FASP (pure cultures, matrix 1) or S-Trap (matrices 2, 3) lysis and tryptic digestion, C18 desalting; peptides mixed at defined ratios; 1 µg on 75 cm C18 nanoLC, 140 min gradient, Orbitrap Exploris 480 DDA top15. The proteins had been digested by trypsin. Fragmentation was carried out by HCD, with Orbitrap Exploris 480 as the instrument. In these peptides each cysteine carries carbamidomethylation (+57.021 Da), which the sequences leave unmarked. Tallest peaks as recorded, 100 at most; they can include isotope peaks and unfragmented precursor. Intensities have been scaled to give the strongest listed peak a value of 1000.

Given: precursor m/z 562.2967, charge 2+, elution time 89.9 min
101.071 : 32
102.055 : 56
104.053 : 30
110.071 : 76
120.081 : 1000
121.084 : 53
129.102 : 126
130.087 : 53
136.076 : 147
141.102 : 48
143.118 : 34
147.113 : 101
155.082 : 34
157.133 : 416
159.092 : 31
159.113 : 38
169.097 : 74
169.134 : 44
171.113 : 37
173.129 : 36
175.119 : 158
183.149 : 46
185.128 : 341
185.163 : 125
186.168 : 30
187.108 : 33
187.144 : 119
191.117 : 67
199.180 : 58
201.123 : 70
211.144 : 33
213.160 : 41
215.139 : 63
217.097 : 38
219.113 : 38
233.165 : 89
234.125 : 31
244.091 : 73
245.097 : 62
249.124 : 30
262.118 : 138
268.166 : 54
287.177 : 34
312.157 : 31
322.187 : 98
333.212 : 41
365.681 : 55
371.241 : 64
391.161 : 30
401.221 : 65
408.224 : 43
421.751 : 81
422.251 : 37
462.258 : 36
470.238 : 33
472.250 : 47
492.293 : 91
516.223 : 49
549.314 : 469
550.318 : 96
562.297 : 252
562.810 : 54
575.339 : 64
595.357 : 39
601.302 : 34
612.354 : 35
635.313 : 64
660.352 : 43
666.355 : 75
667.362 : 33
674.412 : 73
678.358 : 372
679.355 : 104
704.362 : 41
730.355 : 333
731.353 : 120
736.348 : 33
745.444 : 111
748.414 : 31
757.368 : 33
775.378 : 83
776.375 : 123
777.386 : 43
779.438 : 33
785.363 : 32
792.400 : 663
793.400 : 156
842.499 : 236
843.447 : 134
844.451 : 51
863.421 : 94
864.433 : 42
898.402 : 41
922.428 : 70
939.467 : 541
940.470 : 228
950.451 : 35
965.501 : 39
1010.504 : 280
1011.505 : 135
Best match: LAFNEGGIFR
Confidence: secure
PTMs: none
Calculated mass: 1122.5822 Da
Intensity explained: 58%
Cleavages seen: 8 of 9
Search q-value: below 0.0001
Protein match: Glutathione S-transferase (pRL110307, Q1M681)
Position in protein: 223-232
Observed mass: 1122.579 Da
Annotation:
| m/z | ion |
|---|---|
| 102.055 | imm. E |
| 120.081 | imm. F |
| 121.084 | imm. F iso1 |
| 143.118 | internal GI-CO |
| 157.133 | a2 |
| 171.113 | internal GI |
| 175.119 | y1 |
| 185.128 | b2 |
| 191.117 | internal AF-CO |
| 219.113 | internal AF |
| 234.125 | internal FN-CO |
| 244.091 | internal NE |
| 262.118 | internal FN |
| 322.187 | y2 |
| 391.161 | internal FNE |
| 470.238 | y8²⁺ |
| 492.293 | y4 |
| 549.314 | y5 |
| 550.318 | y5 iso1 |
| 562.297 | prec²⁺ |
| 660.352 | y6-H2O |
| 678.358 | y6 |
| 679.355 | y6 iso1 |
| 775.378 | y7-NH3 |
| 792.400 | y7 |
| 793.400 | y7 iso1 |
| 939.467 | y8 |
| 940.470 | y8 iso1 |
| 1010.504 | y9 |
| 1011.505 | y9 iso1 |
Probably mixed in: TIRPM[Oxidation]DLPAVIESVK, 3+, precursor 562.32. Ions: y1 147.113, b2 215.139, y3 333.212, b3 371.241, y4 462.258, y5 575.339, y6 674.412, b6 730.355, y7 745.444, y8 842.499